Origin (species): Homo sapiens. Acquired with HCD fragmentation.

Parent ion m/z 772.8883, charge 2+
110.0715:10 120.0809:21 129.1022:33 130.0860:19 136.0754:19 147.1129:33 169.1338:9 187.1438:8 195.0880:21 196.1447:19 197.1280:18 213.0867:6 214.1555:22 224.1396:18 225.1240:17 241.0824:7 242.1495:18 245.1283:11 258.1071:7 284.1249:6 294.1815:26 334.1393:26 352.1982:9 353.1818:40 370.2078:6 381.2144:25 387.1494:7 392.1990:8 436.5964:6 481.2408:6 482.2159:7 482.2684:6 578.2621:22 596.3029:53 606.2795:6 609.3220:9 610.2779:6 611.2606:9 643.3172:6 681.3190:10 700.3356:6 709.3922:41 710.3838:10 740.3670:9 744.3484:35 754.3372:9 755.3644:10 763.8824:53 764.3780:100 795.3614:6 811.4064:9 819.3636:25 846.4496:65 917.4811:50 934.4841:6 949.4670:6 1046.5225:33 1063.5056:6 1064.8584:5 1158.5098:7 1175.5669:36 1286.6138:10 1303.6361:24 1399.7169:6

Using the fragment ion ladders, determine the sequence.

A precursor at m/z 772.8883 with charge 2+ means a neutral mass of 1543.762 Da.

y series, C-terminal residue first, counted from water plus a proton (19.018):
y1 147.1129: +128.0951 = K
y2 294.1815: +147.0686 = F
y3 381.2144: +87.0329 = S
y4 482.2684: +101.0540 = T
y5 596.3029: +114.0345 = N
y6 709.3922: +113.0893 = L/I
y7 846.4496: +137.0574 = H
y8 917.4811: +71.0315 = A
y9 1046.5225: +129.0414 = E
y10 1175.5669: +129.0444 = E
y11 1303.6361: +128.0692 = Q
Remainder from the last y ion to MH+: 241.13 = tentatively L/I + Q, order unknown

Reading the b ions from the N-terminus, with a proton (1.007) as the start:
b2 242.1495: +241.1422 = tentatively L/I + Q, order unknown
b3 370.2078: +128.0583 = Q
b(n) 949.4670: +579.2592 = a gap, not read here
b(n) 1063.5056: +114.0386 = N

These singly charged ions give only part of the sequence: (241.1422 Da)QEEAHLNTSFK. Mass does not tell L from I, so L stands for either.

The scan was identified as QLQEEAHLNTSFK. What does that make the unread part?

Gap 241.1422 -> QL (241.143)
Whole peptide: calculated 1543.763 Da, measured 1543.762.

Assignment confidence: 0.99
Fragment matches:
147.1129	y1
294.1815	y2
381.2144	y3
482.2684	y4
596.3029	y5
709.3922	y6
846.4496	y7
917.4811	y8
1046.5225	y9
1175.5669	y10
1303.6361	y11
242.1495	b2
370.2078	b3
949.4670	b8
1063.5056	b9
129.1022	y1-H2O
130.0860	y1-NH3
1286.6138	y11-NH3
643.3172	y11-H2O^2
700.3356	y12-NH3^2
224.1396	b2-H2O
225.1240	b2-NH3
352.1982	b3-H2O
353.1818	b3-NH3
481.2408	b4-H2O
482.2159	b4-NH3
610.2779	b5-H2O
611.2606	b5-NH3
681.3190	b6-H2O
819.3636	b7-NH3
214.1555	a2
763.8824	precursor-H2O^2
764.3780	precursor-NH3^2
258.1071	internal QE
387.1494	internal QEE
110.0715	immonium H
120.0809	immonium F